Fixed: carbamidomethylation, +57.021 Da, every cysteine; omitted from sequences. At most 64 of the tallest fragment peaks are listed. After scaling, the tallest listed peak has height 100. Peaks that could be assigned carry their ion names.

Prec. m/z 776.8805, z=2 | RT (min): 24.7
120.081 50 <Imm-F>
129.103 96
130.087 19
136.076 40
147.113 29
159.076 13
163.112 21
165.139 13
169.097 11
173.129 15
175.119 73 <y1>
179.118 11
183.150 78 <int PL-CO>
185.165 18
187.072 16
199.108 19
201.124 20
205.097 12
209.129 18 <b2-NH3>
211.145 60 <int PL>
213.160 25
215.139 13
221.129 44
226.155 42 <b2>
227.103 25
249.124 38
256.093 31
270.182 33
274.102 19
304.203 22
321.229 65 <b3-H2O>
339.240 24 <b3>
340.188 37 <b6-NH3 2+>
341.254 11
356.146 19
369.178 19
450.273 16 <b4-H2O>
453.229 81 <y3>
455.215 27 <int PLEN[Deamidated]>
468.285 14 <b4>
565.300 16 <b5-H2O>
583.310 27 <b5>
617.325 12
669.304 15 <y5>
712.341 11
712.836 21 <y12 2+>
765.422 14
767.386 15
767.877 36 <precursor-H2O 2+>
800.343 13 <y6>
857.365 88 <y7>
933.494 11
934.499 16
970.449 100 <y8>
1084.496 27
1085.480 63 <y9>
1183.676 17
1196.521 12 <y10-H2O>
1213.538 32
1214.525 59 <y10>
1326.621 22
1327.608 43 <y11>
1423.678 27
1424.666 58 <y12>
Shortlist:
1. KPLEN[Deamidated]LGMTDMFR - near certain, 99%
Modified residues: deamidation on N5
Theoretical neutral mass: 1551.7425 Da
Mass error: +2.5 ppm
Share of listed intensity explained: 57%
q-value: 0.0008
Species: Homo sapiens
Precursor neutral mass: 1551.746 Da

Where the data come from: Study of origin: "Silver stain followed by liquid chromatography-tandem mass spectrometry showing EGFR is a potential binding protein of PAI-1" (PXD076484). The sample was obtained from Homo sapiens. Sample conditions: strain: Panc-1; material: pancreatic ductal adenocarcinoma cells; treatment: pull-down with bait Flag-PAI-1; extract: anti-Flag immunoprecipitate. Proteins were subjected to digestion with trypsin. Instrument and fragmentation method: Q Exactive Plus, HCD.